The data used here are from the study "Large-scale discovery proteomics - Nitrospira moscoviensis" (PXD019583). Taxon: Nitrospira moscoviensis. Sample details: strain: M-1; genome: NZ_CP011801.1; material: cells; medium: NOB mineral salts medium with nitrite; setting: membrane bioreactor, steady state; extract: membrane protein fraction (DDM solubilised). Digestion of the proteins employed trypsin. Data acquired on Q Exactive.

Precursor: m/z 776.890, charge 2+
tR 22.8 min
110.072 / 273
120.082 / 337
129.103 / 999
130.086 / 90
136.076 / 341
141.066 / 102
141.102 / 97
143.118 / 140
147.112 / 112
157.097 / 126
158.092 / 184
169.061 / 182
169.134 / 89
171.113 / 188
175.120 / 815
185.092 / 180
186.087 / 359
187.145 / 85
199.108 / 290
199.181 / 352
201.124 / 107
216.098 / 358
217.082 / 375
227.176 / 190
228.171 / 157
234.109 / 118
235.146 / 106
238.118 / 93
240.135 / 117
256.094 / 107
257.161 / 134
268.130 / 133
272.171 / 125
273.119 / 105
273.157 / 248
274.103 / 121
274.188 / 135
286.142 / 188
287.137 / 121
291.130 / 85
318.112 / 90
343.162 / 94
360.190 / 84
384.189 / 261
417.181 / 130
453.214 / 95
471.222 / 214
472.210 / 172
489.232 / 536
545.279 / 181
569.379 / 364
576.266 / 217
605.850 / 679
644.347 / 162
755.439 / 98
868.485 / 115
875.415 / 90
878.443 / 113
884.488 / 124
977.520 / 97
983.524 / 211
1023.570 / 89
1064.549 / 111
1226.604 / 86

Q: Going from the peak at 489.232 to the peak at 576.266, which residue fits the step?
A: A difference of 87.034 is observed; it matches serine (S), residue mass 87.032.

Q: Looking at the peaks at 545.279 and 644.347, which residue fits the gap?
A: The observed gap, 99.068, agrees with the residue mass of valine (V), 99.068.

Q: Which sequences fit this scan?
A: VKEGMVFSVSPTGQS
Est. probability: 99%

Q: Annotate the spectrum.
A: 234.11 [y2 +QS], 291.13 [y3 +G], 489.23 [y5 +PT], 576.27 [y6 +S], 228.17 [b2 +VK], 545.28 [b5 +EGM], 644.35 [b6 +V], 878.44 [b8 +FS], 977.52 [b9 +V], 1064.55 [b10 +S], 216.10 [y2-H2O], 217.08 [y2-NH3], 273.12 [y3-H2O], 274.10 [y3-NH3], 471.22 [y5-H2O], 472.21 [y5-NH3], 268.13 [internal-SPT-H2O], 286.14 [internal-SPT], 287.14 [internal-TGQ], 318.11 [internal-EGM], 343.16 [internal-SPTG], 384.19 [internal-PTGQ], 417.18 [internal-EGMV], 120.08 [imm. F]
Probable co-eluting peptide: ILDGLREGEPVVVR, 2+, precursor 776.45. Ions: 175.12 [y1], 227.18 [b2], 274.19 [y2], 569.38 [y5], 755.44 [y7], 884.49 [y8], 983.52 [b9]